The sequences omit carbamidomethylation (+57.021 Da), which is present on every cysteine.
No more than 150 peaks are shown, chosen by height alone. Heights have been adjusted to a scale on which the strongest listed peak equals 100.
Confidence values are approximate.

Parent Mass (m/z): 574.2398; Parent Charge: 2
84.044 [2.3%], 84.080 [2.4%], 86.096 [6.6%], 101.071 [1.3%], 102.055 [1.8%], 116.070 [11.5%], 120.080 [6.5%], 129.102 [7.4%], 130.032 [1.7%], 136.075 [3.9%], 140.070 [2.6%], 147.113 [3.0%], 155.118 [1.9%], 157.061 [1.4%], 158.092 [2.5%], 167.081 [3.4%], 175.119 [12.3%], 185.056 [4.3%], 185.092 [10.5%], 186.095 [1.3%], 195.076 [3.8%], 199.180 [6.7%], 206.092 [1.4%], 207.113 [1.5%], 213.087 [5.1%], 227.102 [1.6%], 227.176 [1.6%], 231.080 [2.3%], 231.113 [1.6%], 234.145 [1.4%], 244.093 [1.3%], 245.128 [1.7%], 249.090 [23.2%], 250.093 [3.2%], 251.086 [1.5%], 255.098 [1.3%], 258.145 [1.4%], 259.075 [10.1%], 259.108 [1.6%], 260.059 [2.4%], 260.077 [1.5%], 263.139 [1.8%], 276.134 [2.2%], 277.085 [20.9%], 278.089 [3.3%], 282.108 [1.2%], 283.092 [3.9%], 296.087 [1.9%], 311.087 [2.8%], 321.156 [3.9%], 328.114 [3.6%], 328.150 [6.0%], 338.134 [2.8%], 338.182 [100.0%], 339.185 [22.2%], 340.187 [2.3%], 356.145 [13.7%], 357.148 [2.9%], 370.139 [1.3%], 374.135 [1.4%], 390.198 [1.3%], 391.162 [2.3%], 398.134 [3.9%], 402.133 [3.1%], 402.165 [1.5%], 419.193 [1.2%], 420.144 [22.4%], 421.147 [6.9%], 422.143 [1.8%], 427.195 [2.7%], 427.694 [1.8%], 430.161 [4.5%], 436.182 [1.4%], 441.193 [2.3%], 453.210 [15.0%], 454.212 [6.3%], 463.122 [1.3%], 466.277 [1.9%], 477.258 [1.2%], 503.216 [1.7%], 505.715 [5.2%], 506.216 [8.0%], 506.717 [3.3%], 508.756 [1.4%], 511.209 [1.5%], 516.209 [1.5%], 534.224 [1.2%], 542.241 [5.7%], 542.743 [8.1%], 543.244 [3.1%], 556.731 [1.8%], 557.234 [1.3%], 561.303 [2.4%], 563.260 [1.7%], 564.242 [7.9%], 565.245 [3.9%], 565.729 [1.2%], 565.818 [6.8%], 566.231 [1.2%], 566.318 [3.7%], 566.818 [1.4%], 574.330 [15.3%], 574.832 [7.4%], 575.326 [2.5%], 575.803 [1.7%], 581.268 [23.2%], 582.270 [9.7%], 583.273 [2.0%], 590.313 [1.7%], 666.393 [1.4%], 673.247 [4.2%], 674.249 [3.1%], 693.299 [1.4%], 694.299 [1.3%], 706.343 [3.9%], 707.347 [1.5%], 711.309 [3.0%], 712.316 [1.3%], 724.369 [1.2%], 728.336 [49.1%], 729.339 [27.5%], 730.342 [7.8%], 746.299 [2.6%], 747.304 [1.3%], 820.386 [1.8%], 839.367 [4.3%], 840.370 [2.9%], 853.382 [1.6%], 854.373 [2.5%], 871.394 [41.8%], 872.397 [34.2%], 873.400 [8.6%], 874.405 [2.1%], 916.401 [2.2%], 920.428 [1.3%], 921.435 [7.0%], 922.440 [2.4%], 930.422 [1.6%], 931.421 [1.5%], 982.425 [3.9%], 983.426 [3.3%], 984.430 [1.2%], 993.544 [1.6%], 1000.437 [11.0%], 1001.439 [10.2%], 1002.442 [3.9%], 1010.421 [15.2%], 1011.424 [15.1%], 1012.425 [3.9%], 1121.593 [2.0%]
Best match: M(ox)EE(me)FQDYR - probable
Elemental formula: C49H70N12O18S
Theoretical neutral mass: 1146.4652 Da
Mass error: -0.1 ppm
Matched intensity: 66%
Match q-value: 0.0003
Order taken from the database: none
Matched peaks: 175.119: y1 | 338.182: y2 | 453.210: y3 | 581.268: y4 | 728.336: y5 | 871.394: y6 | 1000.437: y7 | 277.085: b2 | 420.144: b3 | 158.092: y1-NH3 | 321.156: y2-NH3 | 436.182: y3-NH3 | 563.260: y4-H2O | 564.242: y4-NH3 | 711.309: y5-NH3 | 853.382: y6-H2O | 854.373: y6-NH3 | 427.195: y6-H2O++ | 982.425: y7-H2O | 213.087: b2-CH4SO | 259.075: b2-H2O | 356.145: b3-CH4SO | 402.133: b3-H2O | 503.216: b4-CH4SO | 746.299: b6-CH4SO | 249.090: a2 | 542.241: p-CH4SO++ | 565.729: p-NH3++ | 244.093: internal-QD | 276.134: internal-FQ | 391.162: internal-FQD | 419.193: internal-E(me)FQ | 84.044: Imm-E-H2O | 101.071: Imm-Q | 102.055: Imm-E | 120.080: Imm-F | 136.075: Imm-Y | 250.093: a2 isotope | 260.077: b2-H2O isotope | 278.089: b2 isotope | 339.185: y2 isotope | 340.187: y2 2nd isotope | 357.148: b3-CH4SO isotope | 421.147: b3 isotope | 427.694: y6-H2O++ isotope | 454.212: y3 isotope | 565.245: y4-NH3 isotope | 566.231: p-NH3++ isotope | 582.270: y4 isotope | 583.273: y4 2nd isotope | 712.316: y5-NH3 isotope | 729.339: y5 isotope | 730.342: y5 2nd isotope | 747.304: b6-CH4SO isotope | 872.397: y6 isotope | 873.400: y6 2nd isotope | 874.405: y6 3rd isotope | 983.426: y7-H2O isotope | 984.430: y7-H2O 2nd isotope | 1001.439: y7 isotope | 1002.442: y7 2nd isotope

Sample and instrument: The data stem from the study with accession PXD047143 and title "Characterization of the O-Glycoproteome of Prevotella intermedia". The analysed material came from Prevotella intermedia ATCC 25611 = DSM 20706. Sample conditions: strain: ATCC 25611. The digesting enzyme was trypsin. The instrument was Orbitrap Fusion Lumos.